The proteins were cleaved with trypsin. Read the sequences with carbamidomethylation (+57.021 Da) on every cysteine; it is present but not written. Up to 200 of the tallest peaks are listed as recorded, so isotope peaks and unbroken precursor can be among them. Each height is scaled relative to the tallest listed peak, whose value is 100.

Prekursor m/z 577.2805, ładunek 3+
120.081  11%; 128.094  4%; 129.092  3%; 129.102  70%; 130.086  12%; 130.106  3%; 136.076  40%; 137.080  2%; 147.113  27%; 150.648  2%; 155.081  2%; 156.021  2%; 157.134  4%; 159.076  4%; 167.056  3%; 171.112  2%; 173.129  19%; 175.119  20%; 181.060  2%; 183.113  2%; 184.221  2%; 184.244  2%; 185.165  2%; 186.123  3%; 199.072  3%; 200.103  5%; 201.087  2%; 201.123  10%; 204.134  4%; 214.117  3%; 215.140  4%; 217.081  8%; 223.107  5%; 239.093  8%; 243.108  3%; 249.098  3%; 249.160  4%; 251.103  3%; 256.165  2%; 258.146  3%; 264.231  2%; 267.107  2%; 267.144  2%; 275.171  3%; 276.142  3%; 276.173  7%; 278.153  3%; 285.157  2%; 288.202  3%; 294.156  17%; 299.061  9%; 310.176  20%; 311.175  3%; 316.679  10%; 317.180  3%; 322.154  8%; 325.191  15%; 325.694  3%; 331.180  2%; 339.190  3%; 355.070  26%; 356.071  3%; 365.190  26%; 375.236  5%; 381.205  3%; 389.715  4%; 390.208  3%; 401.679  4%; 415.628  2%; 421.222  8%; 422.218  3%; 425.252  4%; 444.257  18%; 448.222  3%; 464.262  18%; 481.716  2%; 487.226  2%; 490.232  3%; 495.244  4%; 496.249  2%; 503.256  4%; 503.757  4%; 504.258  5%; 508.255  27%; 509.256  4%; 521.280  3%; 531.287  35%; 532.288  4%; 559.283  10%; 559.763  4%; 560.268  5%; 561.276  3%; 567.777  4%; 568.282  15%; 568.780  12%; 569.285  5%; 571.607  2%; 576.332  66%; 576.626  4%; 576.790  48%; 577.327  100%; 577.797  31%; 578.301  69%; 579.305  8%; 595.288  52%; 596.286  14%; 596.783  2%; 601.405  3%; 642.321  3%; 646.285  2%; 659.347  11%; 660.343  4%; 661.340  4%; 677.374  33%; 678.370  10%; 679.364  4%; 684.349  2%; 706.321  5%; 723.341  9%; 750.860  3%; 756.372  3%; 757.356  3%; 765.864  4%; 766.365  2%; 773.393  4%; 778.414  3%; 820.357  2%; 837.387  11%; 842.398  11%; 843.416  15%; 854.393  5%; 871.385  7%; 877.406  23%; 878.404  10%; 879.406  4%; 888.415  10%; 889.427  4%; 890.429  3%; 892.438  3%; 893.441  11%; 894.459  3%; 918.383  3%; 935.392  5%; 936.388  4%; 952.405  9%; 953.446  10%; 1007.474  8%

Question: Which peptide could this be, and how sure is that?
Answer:
1. GVHAVNVTDNQSSVM[+15.9949]R (99%)

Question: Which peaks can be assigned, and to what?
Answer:
175.119 y1 +R
322.154 y2 +M[+15.9949]
421.222 y3 +V
508.255 y4 +S
595.288 y5 +S
723.341 y6 +Q
837.387 y7 +N
952.405 y8 +D
294.156 b3 +GVH
365.190 b4 +A
464.262 b5 +V
677.374 b7 +NV
339.190 b7++
778.414 b8 +T
389.715 b8++
893.441 b9 +D
1007.474 b10 +N
504.258 b10++
568.282 b11++ +Q
444.257 y4-CH4SO
531.287 y5-CH4SO
659.347 y6-CH4SO
706.321 y6-NH3
773.393 y7-CH4SO
820.357 y7-NH3
888.415 y8-CH4SO
935.392 y8-NH3
276.142 b3-H2O
381.205 b8-NH3++
495.244 b10-H2O++
559.283 b11-H2O++
559.763 b11-NH3++
129.102 a2
571.607 precursor-NH3+++
171.112 int. AV
173.129 int. VT-CO
183.113 int. VT-H2O
186.123 int. VN-CO
199.072 int. TD-H2O
201.123 int. VT
214.117 int. VN
217.081 int. TD
243.108 int. NQ
285.157 int. AVN
130.106 a2 iso1
509.256 y4 iso1
532.288 y5-CH4SO iso1
560.268 b11-NH3++ iso1
568.780 b11++ iso1
569.285 b11++ iso2
596.286 y5 iso1
936.388 y8-NH3 iso1

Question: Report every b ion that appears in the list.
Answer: b3, b4, b5, b7, b8, b9, b10 and b11.

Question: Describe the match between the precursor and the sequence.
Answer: Calculated m/z: 577.2811; error: -1.0 ppm.